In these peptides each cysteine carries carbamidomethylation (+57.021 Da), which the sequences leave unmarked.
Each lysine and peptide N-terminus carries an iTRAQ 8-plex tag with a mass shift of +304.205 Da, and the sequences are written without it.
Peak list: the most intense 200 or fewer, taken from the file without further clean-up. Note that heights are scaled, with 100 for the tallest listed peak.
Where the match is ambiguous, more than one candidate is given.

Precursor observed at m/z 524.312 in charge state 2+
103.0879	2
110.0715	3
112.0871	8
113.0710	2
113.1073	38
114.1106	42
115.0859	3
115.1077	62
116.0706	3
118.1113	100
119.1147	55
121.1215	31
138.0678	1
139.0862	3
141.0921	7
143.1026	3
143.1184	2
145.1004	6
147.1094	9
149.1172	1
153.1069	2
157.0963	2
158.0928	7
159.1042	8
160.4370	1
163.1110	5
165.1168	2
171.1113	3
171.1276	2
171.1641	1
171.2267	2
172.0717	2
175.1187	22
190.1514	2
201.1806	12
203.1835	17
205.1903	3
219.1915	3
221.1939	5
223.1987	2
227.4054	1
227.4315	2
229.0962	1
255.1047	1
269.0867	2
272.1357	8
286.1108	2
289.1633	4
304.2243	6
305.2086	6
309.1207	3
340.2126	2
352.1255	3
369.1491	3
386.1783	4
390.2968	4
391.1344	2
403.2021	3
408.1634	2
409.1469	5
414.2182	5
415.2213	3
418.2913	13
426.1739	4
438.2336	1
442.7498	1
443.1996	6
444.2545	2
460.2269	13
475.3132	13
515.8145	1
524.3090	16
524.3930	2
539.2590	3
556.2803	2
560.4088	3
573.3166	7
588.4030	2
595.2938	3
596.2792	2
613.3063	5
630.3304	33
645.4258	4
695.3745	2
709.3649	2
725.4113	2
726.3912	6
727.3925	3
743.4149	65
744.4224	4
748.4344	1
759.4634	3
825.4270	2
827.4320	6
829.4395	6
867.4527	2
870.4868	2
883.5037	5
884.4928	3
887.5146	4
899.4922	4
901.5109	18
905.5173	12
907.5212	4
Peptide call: LGLGNNR (0.99)
Modified residues: only the fixed ones
Calculated mass: 1046.6139 Da
Share of listed intensity explained: 58%
Bond coverage: 6 of 6
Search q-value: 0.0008
Precursor neutral mass: 1046.609 Da
Interpreted peaks:
175.12	y1
289.16	y2
403.20	y3
460.23	y4
573.32	y5
630.33	y6
418.29	b1
475.31	b2
588.40	b3
645.43	b4
759.46	b5
158.09	y1-NH3
272.14	y2-NH3
386.18	y3-NH3
443.20	y4-NH3
556.28	y5-NH3
613.31	y6-NH3
390.30	a1
560.41	a3
112.09	Imm-R-NH3
113.11	tag reporter
114.11	tag reporter
115.11	tag reporter
118.11	tag reporter
119.11	tag reporter
121.12	tag reporter

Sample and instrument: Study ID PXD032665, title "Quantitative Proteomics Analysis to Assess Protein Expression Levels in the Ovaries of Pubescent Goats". This sample is of Capra hircus origin. Sample details: strain: Anhui white goat; material: ovary; itraq mix: prepubertal and pubertal ovaries. Digest: trypsin. The data come from Q Exactive HF.